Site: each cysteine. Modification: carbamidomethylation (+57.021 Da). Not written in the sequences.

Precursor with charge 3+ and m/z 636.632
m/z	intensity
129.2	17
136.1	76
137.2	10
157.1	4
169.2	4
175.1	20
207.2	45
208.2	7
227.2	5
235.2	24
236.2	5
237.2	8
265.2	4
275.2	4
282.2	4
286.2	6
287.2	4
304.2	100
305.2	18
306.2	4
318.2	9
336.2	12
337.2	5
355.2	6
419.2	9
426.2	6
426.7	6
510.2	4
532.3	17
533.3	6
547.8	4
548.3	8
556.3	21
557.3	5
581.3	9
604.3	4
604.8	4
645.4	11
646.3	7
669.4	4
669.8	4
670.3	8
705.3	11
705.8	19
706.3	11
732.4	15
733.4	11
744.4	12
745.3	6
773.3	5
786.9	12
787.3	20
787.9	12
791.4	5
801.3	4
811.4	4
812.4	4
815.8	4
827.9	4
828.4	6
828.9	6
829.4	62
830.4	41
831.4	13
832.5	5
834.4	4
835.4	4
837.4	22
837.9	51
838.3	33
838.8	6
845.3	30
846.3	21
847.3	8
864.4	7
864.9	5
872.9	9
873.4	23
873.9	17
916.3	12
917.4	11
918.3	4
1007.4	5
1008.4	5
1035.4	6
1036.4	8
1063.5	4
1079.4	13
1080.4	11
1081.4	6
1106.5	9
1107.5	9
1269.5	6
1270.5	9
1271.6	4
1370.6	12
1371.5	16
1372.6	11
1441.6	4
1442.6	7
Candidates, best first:
1. YATYAMLAGDPSILDER, carrying a sodium ion in place of a proton (+21.982 Da) at an undetermined site	0.90
Protein match: Allophycocyanin, beta subunit (Tery_3649, Q10YG1)
Position in protein: 91-107
Annotation: 304.2: y2, 136.1: imm Y, 829.4: y7, 837.9: y15++, 207.2: a2, 830.4: y7 M+1, 235.2: b2, 873.4: y16++, 787.3: y14++, 175.1: y1, 705.8: y13++, 532.3: y4, 732.4: y6, 1079.4: b10, 336.2: b3, 645.4: y5, 1080.4: b10 M+1, 419.2: y3, 318.2: b3-H2O, 670.3: y12++, 533.3: y4 M+1, 286.2: y2-H2O, 812.4: y7-NH3, 604.3: y11++, 157.1: y1-H2O, 811.4: y7-H2O, 547.8: y10++

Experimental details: Biological source: Trichodesmium erythraeum IMS101. Sample conditions: strain: IMS101. The digest was prepared with trypsin. Spectra were acquired on Orbitrap Fusion. Fragment tolerance: 0.5 m/z.